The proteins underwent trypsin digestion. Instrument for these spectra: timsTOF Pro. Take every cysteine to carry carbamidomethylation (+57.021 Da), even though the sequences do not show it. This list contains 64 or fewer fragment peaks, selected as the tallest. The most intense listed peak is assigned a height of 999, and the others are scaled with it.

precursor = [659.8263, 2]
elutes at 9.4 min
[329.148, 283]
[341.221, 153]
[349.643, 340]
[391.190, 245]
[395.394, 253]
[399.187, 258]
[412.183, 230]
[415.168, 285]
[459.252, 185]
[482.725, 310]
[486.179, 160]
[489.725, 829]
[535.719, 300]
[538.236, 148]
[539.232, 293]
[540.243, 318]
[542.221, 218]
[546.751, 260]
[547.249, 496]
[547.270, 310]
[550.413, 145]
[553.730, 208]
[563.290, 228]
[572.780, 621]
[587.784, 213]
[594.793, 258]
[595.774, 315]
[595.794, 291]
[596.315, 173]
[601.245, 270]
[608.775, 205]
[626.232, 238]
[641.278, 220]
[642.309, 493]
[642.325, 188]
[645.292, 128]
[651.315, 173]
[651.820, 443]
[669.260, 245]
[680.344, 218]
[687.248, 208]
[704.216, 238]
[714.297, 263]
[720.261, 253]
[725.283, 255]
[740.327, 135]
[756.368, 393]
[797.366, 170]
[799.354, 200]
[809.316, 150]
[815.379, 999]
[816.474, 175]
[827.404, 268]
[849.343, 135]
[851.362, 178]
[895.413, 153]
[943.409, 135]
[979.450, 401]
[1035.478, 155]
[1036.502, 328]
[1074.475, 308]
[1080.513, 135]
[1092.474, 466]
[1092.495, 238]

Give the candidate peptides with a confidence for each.
LLNYHDAHAHK (0.95)

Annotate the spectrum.
815.38 -> y7, 489.73 -> y8^2+, 1092.50 -> y9, 546.75 -> y9^2+, 341.22 -> b3, 756.37 -> b6, 827.40 -> b7, 399.19 -> y7-H2O^2+, 1074.48 -> y9-H2O, 538.24 -> y9-NH3^2+, 651.32 -> precursor-NH3^2+

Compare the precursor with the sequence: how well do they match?
The theoretical value, m/z 659.8362, yields a relative error of -15.0 ppm.

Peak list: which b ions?
b3, b6 and b7.